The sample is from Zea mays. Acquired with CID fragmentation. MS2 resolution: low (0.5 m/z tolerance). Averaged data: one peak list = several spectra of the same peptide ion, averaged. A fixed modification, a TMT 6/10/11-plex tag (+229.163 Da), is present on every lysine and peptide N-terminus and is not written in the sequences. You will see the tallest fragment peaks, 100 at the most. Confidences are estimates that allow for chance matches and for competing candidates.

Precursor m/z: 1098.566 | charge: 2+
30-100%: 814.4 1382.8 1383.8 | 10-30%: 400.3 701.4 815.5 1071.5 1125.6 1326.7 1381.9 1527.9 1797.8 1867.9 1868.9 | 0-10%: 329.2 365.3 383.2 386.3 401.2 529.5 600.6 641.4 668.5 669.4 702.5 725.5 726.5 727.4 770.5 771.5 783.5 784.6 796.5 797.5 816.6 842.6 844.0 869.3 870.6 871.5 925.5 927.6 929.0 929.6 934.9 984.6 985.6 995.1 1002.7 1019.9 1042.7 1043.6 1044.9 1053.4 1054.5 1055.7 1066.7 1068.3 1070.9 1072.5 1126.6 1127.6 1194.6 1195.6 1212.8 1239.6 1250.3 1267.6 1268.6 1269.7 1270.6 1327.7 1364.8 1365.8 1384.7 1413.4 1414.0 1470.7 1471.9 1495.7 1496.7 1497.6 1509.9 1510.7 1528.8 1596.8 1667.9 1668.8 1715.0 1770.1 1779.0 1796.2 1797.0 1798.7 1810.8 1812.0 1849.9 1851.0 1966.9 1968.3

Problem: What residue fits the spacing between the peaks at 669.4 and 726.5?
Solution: The spacing comes out at 57.1. That corresponds to glycine (G), residue mass 57.0.

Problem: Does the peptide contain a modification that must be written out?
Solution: No, none to report.

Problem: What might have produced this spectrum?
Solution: VGPWGGSGGSPVDITAEPQR
Probability correct: 0.99

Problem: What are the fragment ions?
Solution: 329.2 [b1] | 383.2 [y3-NH3] | 386.3 [b2] | 400.3 [y3] | 401.2 [y3 isotope] | 529.5 [y4] | 641.4 [a4] | 669.4 [b4] | 701.4 [y6] | 702.5 [y6 isotope] | 726.5 [b5] | 727.4 [b5 isotope] | 783.5 [b6] | 784.6 [b6 isotope] | 796.5 [y7-H2O] | 797.5 [y7-NH3] | 814.4 [y7] | 815.5 [y7 isotope] | 842.6 [a7] | 870.6 [b7] | 871.5 [b7 isotope] | 927.6 [b8] | 929.6 [y8] | 984.6 [b9] | 985.6 [b9 isotope] | 1043.6 [a10] | 1071.5 [b10] | 1072.5 [b10 isotope] | 1125.6 [y10] | 1126.6 [y10 isotope] | 1194.6 [y11-H2O] | 1195.6 [y11-NH3] | 1212.8 [y11] | 1269.7 [y12] | 1270.6 [y12 isotope] | 1326.7 [y13] | 1327.7 [y13 isotope] | 1364.8 [b13-H2O] | 1365.8 [b13-H2O isotope] | 1382.8 [b13] | 1383.8 [b13 isotope] | 1470.7 [y15] | 1495.7 [b14] | 1496.7 [b14 isotope] | 1527.9 [y16] | 1528.8 [y16 isotope] | 1596.8 [b15] | 1667.9 [b16] | 1668.8 [b16 isotope] | 1779.0 [b17-H2O] | 1797.0 [b17] | 1797.8 [b17 isotope] | 1849.9 [y19-H2O] | 1867.9 [y19] | 1868.9 [y19 isotope]

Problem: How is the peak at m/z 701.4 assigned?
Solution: That peak, m/z 701.4, is y6: the last 6 residues (TAEPQR), charge 1+.